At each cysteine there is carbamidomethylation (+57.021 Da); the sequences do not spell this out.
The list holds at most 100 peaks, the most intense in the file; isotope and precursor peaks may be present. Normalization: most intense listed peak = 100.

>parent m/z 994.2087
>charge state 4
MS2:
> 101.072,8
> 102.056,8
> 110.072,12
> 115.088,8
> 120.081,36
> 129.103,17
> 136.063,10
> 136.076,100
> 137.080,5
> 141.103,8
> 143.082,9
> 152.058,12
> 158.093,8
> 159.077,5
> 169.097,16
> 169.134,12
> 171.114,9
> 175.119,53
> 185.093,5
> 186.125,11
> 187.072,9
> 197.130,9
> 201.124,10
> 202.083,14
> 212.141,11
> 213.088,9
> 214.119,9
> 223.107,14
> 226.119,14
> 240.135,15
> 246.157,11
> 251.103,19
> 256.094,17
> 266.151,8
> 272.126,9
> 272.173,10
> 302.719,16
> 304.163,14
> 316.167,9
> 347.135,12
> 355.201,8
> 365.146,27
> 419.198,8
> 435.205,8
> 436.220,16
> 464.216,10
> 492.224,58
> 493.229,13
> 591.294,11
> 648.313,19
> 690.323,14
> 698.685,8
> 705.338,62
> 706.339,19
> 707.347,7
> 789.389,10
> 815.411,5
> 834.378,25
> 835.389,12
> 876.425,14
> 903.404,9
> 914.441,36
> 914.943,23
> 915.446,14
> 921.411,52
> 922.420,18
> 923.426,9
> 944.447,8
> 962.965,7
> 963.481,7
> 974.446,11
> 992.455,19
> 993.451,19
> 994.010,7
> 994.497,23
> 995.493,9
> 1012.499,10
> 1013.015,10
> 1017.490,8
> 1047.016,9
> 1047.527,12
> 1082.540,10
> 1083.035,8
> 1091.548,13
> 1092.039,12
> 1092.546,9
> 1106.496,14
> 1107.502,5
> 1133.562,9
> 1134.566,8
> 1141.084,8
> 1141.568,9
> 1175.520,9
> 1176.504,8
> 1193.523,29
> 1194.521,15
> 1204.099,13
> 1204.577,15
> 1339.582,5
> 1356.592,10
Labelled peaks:
imm. Q 101.072
imm. E 102.056
imm. H 110.072
imm. F 120.081
imm. Y 136.076
imm. Y isotope 137.080
y1-NH3 158.093
int GT 159.077
int PV-CO 169.134
int IG 171.114
y1 175.119
int PD-CO 185.093
int NV-CO 186.125
int EG 187.072
int PV 197.130
int SN 202.083
int PD 213.088
int NV 214.119
a2 223.107
b2 251.103
y2 304.163
b3-H2O 347.135
int PVSA 355.201
b3 365.146
y3 435.205
a4 436.220
b4 464.216
y4 492.224
y4 isotope 493.229
y5 591.294
y6 648.313
y7 705.338
y7 isotope 706.339
y7 2nd isotope 707.347
y8 834.378
y8 isotope 835.389
y9-H2O 903.404
b17++ 914.441
b17++ isotope 914.943
b17++ 2nd isotope 915.446
y9 921.411
y9 isotope 922.420
y9 2nd isotope 923.426
b18++ 962.965
y10-H2O 974.446
y10 992.455
y10 isotope 993.451
b19++ 1012.499
b20-H2O++ 1047.016
b20-H2O++ isotope 1047.527
b21-H2O++ 1082.540
b21-H2O++ isotope 1083.035
b21++ 1091.548
y11 1106.496
y11 isotope 1107.502
b22++ 1141.084
y12-H2O 1175.520
y12-NH3 1176.504
y12 1193.523
y12 isotope 1194.521
b24-H3PO4++ 1204.099
y13-NH3 1339.582
y13 1356.592
ID: YSNVSFIGAQRPHGTPDPVSAVGS[Phospho]LYSNASEGGVGMER, probability 0.80 or YSNVSFIGAQRPHGTPDPVS[Phospho]AVGSLYSNASEGGVGMER, probability 0.15

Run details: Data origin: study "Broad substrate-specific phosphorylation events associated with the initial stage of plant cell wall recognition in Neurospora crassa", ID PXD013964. Sample species: Neurospora crassa. The sample: strain: FGSC 2489; genotype: wild type; medium: Vogel's salts, pre-grown on 2% sucrose; treatment: glucomannodextrins; dose: 2 mM; time: 2 minute; extract: IMAC phosphopeptide enrichment. The digesting enzyme was trypsin. Instrument: Q Exactive.